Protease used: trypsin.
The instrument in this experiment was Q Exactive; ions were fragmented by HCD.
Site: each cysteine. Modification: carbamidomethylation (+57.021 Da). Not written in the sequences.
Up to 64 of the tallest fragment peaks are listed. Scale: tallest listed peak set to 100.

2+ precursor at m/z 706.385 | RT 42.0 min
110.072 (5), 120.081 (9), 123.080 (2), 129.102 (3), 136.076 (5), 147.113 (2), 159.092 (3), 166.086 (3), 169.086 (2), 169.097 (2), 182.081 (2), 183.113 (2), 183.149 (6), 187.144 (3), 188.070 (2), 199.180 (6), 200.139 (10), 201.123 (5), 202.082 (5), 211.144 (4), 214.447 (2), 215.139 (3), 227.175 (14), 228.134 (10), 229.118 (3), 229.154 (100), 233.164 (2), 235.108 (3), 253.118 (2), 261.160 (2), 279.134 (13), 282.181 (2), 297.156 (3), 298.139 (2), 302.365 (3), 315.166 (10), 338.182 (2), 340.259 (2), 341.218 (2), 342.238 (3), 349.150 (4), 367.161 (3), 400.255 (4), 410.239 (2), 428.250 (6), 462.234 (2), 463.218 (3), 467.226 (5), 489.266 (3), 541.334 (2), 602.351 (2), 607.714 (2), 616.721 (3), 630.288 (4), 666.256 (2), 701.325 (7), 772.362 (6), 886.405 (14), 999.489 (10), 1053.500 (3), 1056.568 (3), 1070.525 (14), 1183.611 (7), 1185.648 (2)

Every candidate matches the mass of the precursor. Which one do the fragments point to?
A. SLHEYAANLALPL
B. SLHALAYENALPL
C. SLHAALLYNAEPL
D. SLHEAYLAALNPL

A - SLHEYAANLALPL. Matched fragment ions of the b and y series: 12 for A, 7 for B, 4 for C and 6 for D.

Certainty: 99%
Interpreted peaks:
y2 229.154
b10 1070.525
b8 886.405
b9 999.489
internal NL-CO 200.139
internal NL 228.134
b6 701.325
b11 1183.611
b7 772.362
b2 201.123
immonium Y 136.076
immonium H 110.072
b4 467.226
y2-H2O 211.144
b5 630.288
y3 342.238
b10-NH3 1053.500
internal YA 235.108
y10-H2O 1056.568
b3 338.182
b2-H2O 183.113
internal ALP 282.181